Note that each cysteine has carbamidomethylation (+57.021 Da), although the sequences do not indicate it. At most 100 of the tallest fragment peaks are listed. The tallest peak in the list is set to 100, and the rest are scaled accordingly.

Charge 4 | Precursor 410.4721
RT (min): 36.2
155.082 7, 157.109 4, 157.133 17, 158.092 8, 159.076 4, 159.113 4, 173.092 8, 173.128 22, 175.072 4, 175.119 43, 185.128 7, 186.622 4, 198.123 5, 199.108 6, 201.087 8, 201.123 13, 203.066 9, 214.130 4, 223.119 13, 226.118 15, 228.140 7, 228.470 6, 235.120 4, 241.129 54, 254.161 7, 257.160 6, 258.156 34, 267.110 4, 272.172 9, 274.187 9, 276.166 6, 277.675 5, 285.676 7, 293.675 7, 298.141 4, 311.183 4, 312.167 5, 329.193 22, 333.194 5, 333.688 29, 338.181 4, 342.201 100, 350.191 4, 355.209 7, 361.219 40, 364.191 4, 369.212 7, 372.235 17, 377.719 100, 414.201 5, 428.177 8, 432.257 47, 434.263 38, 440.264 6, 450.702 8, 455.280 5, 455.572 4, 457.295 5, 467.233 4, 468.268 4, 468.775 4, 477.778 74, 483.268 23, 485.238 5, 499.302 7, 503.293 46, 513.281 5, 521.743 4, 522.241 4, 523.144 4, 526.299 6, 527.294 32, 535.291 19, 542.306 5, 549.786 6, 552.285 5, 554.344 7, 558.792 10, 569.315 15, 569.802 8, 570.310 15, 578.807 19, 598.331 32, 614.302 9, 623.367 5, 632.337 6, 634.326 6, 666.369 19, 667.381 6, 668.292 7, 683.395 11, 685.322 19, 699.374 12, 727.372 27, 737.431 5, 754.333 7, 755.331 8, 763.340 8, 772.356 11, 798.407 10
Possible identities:
1. TRPQSDSLAPTRPGR	99%
Elemental formula: C67H115N25O23
Share of listed intensity explained: 61%
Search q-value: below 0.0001
From protein: ABC transporter, permease protein (SPO3815, Q5LLV6)
Species: Ruegeria pomeroyi
Measured neutral mass: 1637.859 Da
Residues whose order the peaks leave open: T11-R12, P13-G14
Assignments:
m/z 175.12: y1
m/z 329.19: y3
m/z 293.68: y5(2+)
m/z 683.40: y6
m/z 342.20: y6(2+)
m/z 228.47: y6(3+)
m/z 377.72: y7(2+)
m/z 434.26: y8(2+)
m/z 477.78: y9(2+)
m/z 535.29: y10(2+)
m/z 578.81: y11(2+)
m/z 513.28: y14(3+)
m/z 258.16: b2
m/z 355.21: b3
m/z 483.27: b4
m/z 685.32: b6
m/z 772.36: b7
m/z 157.11: y1-H2O
m/z 158.09: y1-NH3
m/z 214.13: y2-H2O
m/z 311.18: y3-H2O
m/z 312.17: y3-NH3
m/z 468.27: y4-NH3
m/z 569.32: y5-NH3
m/z 666.37: y6-NH3
m/z 333.19: y6-H2O(2+)
m/z 333.69: y6-NH3(2+)
m/z 468.78: y9-H2O(2+)
m/z 569.80: y11-H2O(2+)
m/z 634.33: y12-NH3(2+)
m/z 241.13: b2-NH3
m/z 338.18: b3-NH3
m/z 552.29: b5-H2O
m/z 755.33: b7-NH3
m/z 155.08: internal PG
m/z 157.13: internal LA-CO
m/z 173.13: internal SL-CO
m/z 175.07: internal SD-CO
m/z 185.13: internal LA
m/z 198.12: internal PQ-CO
m/z 199.11: internal PT
m/z 201.12: internal SL
m/z 203.07: internal SD
m/z 226.12: internal PQ
m/z 254.16: internal RP
m/z 369.21: internal SLAP
m/z 428.18: internal PQSD

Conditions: Organisms in this study: Alteromonas macleodii and Ruegeria pomeroyi DSS-3. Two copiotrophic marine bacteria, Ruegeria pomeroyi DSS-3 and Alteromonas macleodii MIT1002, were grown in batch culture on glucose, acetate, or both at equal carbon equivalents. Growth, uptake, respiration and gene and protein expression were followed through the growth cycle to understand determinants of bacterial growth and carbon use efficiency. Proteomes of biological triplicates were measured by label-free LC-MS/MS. Recorded for this sample: strain: DSS-3; material: cells; medium: glucose + acetate. Proteolysis: trypsin. Instrument of acquisition: Orbitrap Fusion.